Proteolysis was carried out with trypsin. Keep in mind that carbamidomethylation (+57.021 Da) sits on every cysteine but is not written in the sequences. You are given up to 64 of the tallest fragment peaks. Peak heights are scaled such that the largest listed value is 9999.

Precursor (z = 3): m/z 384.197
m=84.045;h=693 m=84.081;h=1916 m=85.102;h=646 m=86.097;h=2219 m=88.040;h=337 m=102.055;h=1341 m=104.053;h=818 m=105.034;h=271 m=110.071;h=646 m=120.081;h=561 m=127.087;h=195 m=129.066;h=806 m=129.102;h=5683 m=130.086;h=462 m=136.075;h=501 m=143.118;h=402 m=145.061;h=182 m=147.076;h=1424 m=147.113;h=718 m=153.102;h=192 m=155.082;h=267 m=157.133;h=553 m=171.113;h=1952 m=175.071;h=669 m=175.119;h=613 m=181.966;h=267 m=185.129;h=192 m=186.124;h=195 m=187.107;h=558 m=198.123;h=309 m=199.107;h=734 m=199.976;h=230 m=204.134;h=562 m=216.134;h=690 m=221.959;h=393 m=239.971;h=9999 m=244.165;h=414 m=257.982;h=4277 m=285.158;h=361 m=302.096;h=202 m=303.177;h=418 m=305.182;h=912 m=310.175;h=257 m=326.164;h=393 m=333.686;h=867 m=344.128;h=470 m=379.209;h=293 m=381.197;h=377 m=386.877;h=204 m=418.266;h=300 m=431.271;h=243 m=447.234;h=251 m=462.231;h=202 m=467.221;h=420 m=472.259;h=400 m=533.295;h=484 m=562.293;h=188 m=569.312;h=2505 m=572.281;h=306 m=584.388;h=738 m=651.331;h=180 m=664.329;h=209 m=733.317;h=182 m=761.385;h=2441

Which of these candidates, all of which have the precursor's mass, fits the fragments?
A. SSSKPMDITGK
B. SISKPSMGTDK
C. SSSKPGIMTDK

It is A, SSSKPMDITGK. Matched b and y fragment ions: 10 for A, 1 for B and 5 for C.

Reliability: confident
What each peak is: [(84.08, "immonium K-NH3"), (86.10, "immonium L/I"), (88.04, "immonium D"), (104.05, "immonium M"), (129.10, "y1-H2O"), (130.09, "y1-NH3"), (147.08, "a2"), (147.11, "y1"), (175.07, "b2"), (186.12, "y2-H2O"), (187.11, "y2-NH3"), (204.13, "y2"), (305.18, "y3"), (344.13, "PMD internal"), (381.20, "y7^2"), (418.27, "y4"), (533.30, "y5"), (664.33, "y6"), (733.32, "b7"), (761.39, "y7")]